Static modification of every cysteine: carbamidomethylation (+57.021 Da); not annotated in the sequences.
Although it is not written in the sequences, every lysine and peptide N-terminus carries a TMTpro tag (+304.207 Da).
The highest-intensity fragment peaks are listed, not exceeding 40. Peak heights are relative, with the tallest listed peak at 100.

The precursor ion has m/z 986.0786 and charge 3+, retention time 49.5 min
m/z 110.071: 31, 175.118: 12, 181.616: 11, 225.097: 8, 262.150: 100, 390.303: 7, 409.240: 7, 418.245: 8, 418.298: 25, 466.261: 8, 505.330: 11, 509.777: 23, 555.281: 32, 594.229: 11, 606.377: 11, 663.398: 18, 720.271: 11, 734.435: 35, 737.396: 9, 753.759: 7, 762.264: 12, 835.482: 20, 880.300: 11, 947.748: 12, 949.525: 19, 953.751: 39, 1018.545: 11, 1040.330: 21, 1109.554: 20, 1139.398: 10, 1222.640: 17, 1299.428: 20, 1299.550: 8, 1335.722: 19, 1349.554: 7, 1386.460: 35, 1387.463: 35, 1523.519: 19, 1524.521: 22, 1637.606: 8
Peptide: LSTGATNCLLHSCVCCGS(ph)CGDSR
Reliability: 0.99
Close rivals: n/a
Modified residues: phosphorylation on S18 | Chemical formula: C105[13C]7H188N35[15N]2O44PS5 | Precursor error: +0.4 ppm | Bonds covered: 13 of 22 | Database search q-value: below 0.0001 | Species: Homo sapiens | Precursor neutral mass: 2955.214 Da | Stretches of unproven order: H11-S18, C19-D21
Assignments:
- 175.12: y1
- 262.15: y2
- 594.23: y5
- 418.30: b1
- 505.33: b2
- 606.38: b3
- 663.40: b4
- 734.44: b5
- 835.48: b6
- 949.53: b7
- 1109.55: b8
- 1222.64: b9
- 1335.72: b10
- 720.27: y7-H3PO4
- 880.30: y8-H3PO4
- 1040.33: y9-H3PO4
- 1139.40: y10-H3PO4
- 1299.43: y11-H3PO4
- 1386.46: y12-H3PO4
- 1523.52: y13-H3PO4
- 762.26: y13-H3PO4 2+
- 390.30: a1
- 225.10: internal HS
- 110.07: imm H
- 1387.46: y12-H3PO4 iso1
- 1524.52: y13-H3PO4 iso1

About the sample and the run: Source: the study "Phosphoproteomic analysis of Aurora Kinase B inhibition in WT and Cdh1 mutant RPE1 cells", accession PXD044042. The sample was prepared from Homo sapiens. Sample conditions: strain: RPE1; material: cells; tmt mix: wild type and Cdh1 mutant, barasertib and untreated. The sample was digested using trypsin. Fragmentation: HCD; instrument: Orbitrap Eclipse.